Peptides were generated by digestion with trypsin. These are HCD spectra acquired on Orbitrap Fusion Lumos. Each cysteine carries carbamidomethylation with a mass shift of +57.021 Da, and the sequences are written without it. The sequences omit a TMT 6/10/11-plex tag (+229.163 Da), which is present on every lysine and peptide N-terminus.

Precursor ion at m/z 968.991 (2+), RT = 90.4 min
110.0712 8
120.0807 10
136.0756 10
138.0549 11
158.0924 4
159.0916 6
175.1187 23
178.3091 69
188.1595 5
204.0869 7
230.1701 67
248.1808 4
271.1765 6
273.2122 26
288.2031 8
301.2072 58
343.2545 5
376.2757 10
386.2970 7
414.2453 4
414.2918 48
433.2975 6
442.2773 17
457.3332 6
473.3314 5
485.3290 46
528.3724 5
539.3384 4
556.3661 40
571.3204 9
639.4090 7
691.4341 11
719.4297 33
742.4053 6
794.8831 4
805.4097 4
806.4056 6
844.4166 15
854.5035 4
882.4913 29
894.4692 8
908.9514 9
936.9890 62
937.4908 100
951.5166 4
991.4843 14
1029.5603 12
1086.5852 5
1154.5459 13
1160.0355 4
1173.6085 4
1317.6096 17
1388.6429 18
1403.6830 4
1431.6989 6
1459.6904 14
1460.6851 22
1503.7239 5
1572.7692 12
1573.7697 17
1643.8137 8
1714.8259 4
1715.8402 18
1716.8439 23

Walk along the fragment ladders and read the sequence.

In neutral form, the 2+ precursor at m/z 968.991 has a mass of 1935.967 Da.

Start at 1.007 (a proton) and follow the b series from the N-terminus:
b1 301.2072: +300.1999 = A with the terminal +229.16
b2 414.2918: +113.0846 = L/I
b3 485.3290: +71.0372 = A
b4 556.3661: +71.0371 = A
b5 719.4297: +163.0636 = Y
b6 882.4913: +163.0616 = Y
b7 1029.5603: +147.0690 = F
b8 1086.5852: +57.0249 = G
b9 1173.6085: +87.0233 = S
b11 1431.6989: +258.0904 = a gap consistent with E + E
From: last b ion; to: whole peptide (MH+ - H2O); difference: 487.27 = a gap, not read here

Together the steps give ALAAYYFGS[258.0904 Da][487.27 Da], with each open stretch written as its mass. Any L could be I.

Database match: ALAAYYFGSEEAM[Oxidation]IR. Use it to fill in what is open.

The gap of 258.0904 is EE, calculated 258.085.
The gap of 487.27 is AM[Oxidation]IR, calculated 487.258.
The whole peptide comes to 1935.960 Da, against 1935.967 measured.

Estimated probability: 99%
Marked peaks:
120.08 imm(F)
136.08 imm(Y)
158.09 y1-17
175.12 y1
230.17 whole tag
271.18 y2-17
273.21 a1
288.20 y2
301.21 b1
386.30 a2
414.29 b2
442.28 y4-64
457.33 a3
485.33 b3
528.37 a4
556.37 b4
571.32 y5-64
691.43 a5
719.43 b5
844.42 y8-64
854.50 a6
882.49 b6
936.99 precursor-64^2
937.49 precursor-64^2 M+1
991.48 y9-64
1029.56 b7
1086.59 b8
1154.55 y10-64
1173.61 b9
1317.61 y11-64
1388.64 y12-64
1431.70 b11
1459.69 y13-64
1460.69 y13-64 M+1
1572.77 y14-64
1573.77 y14-64 M+1